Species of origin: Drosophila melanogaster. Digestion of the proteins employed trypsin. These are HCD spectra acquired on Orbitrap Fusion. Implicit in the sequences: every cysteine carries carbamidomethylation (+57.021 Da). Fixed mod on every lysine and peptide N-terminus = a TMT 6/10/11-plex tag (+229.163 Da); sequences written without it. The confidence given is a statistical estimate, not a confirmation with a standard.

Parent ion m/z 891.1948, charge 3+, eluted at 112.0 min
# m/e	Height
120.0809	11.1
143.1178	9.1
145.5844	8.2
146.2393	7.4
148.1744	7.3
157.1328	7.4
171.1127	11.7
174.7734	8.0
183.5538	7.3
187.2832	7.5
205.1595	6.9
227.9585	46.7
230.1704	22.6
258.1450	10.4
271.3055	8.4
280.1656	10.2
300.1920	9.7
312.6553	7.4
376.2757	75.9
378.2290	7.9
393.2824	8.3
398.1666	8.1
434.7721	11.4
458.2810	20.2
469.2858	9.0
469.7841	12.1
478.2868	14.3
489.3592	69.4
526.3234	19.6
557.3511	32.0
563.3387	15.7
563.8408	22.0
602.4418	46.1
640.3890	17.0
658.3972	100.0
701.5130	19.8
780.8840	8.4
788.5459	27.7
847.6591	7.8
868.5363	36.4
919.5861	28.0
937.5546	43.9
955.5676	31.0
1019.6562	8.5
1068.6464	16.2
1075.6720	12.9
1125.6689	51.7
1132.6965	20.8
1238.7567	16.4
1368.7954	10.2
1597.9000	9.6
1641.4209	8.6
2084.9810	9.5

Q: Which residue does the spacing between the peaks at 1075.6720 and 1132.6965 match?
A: The difference is 57.0245, which corresponds to glycine (G), residue mass 57.0215.

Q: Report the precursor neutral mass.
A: It is 2670.563 Da, since (m/z − 1.00728) × 3 gives that value.

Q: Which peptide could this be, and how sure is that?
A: LDVTPLSLGIETAGGVMSVLIK
Estimated probability: 0.99

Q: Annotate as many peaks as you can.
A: y(1) at 376.2757; y(2) at 489.3592; y(3) at 602.4418; y(4) at 701.5130; y(5) at 788.5459; y(6) at 919.5861; y(8) at 1075.6720; y(9) at 1132.6965; b(2) at 458.2810; b(3) at 557.3511; b(4) at 658.3972; b(6) at 868.5363; b(7) at 955.5676; b(8) at 1068.6464; b(9) at 1125.6689; b(10) at 1238.7567; b(4)-H2O at 640.3890; b(7)-H2O at 937.5546; int(LG-CO) at 143.1178; int(LG) at 171.1127; int(SLG) at 258.1450; int(SVL) at 300.1920; tag ion at 230.1704

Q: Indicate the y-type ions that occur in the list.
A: y1, y2, y3, y4, y5, y6, y8 and y9.

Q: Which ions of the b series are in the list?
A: b2, b3, b4, b6, b7, b8, b9 and b10.

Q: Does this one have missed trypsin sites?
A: None.